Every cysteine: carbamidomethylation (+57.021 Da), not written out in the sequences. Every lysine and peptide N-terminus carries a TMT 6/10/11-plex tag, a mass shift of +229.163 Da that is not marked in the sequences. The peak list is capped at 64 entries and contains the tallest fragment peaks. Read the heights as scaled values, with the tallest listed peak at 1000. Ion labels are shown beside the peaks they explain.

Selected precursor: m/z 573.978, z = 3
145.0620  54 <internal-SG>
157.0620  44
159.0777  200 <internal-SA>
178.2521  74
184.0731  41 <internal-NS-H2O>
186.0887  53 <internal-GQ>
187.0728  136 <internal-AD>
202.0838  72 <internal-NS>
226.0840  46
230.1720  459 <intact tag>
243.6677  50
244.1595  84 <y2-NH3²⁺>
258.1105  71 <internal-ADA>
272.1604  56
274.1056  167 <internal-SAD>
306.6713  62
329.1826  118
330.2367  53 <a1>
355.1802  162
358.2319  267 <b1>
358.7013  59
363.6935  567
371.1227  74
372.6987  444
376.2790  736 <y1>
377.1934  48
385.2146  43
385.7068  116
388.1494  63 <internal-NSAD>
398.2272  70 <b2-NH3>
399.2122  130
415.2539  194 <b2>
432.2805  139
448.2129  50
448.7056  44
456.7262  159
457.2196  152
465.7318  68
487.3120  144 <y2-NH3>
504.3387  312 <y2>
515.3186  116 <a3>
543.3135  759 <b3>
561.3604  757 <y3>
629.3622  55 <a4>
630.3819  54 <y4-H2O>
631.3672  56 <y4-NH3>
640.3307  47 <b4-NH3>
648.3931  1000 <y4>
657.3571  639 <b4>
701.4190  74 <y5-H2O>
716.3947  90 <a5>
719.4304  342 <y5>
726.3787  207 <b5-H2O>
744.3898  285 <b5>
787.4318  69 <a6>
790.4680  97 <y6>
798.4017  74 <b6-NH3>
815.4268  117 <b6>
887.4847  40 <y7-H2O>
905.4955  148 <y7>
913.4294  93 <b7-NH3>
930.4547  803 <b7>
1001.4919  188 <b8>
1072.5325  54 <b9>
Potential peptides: {"QGQNSADAASGQK": "99%"}
Molecular formula: C64[13C]8H120N20[15N]2O26; Calculated monoisotopic mass: 1718.8953 Da; Explained intensity: 78%; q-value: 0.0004; Protein: Cysteine--tRNA ligase (cysS, B8G1U2); Observed mass: 1718.912 Da; Residues the ladder does not order: none

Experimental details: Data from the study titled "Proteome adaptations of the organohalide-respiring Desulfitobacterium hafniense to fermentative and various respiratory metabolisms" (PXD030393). This one is from Desulfitobacterium hafniense DCB-2. Sample conditions: strain: DCB-2; material: cells; extract: OFF-Gel peptide fraction; fraction: 06. The protein sample was treated with trypsin for digestion. Note that the data were acquired on Orbitrap Fusion Lumos with HCD fragmentation.